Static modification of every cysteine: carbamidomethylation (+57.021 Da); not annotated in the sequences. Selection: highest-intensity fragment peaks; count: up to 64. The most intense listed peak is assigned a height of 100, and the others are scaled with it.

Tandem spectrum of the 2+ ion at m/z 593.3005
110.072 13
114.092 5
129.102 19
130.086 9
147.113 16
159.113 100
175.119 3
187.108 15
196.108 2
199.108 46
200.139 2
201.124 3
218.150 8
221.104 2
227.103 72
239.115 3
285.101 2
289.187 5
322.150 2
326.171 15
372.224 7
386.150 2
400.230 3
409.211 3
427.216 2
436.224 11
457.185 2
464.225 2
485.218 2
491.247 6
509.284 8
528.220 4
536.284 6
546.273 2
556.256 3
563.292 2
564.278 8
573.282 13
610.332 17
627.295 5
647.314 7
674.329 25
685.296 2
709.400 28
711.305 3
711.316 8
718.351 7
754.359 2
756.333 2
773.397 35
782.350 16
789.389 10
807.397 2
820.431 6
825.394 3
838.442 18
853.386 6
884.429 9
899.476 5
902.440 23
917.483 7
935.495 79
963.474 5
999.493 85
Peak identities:
y1	147.113
y2	218.150
y3	289.187
y4	436.224
y5	573.282
y6	674.329
y7	773.397
y8	902.440
y9	999.493
b2	187.108
y1-H2O	129.102
y1-NH3	130.086
y2-H2O	200.139
y2-NH3	201.124
y4-CH4SO	372.224
y5-CH4SO	509.284
y5-NH3	556.256
y6-CH4SO	610.332
y7-CH4SO	709.400
y8-CH4SO	838.442
y8-H2O	884.429
y9-CH4SO	935.495
y9-H2O(2+)	491.247
a2	159.113
int(PE-CO)	199.108
int(TH-H2O)	221.104
int(PE)	227.103
int(TH)	239.115
int(HM(ox))	285.101
int(VPE)	326.171
int(THM(ox))	386.150
int(PEVT)	427.216
int(THM(ox)A)	457.185
int(VTHM(ox))	485.218
int(PEVTH)	564.278
int(PEVTHM(ox))	711.316
imm(H)	110.072
Candidates:
* SVPEVTHM(ox)AAK [99%]
PTMs: oxidation on M8
Elemental formula: C50H84N14O17S
Precursor mass error: +0.4 ppm
Intensity explained: 86%

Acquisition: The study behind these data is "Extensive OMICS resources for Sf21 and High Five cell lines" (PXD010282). The study's record names Spodoptera frugiperda and Trichoplusia ni. Conditions of this sample: strain: Sf21; material: cells; extract: tryptic peptides, high pH reversed-phase prefractionated; method: MaxQuant Andromeda peak list, HCD FTMS. The digestion used trypsin. The peak lists were processed by MaxQuant, which moves fragments of known charge to their 1+ m/z.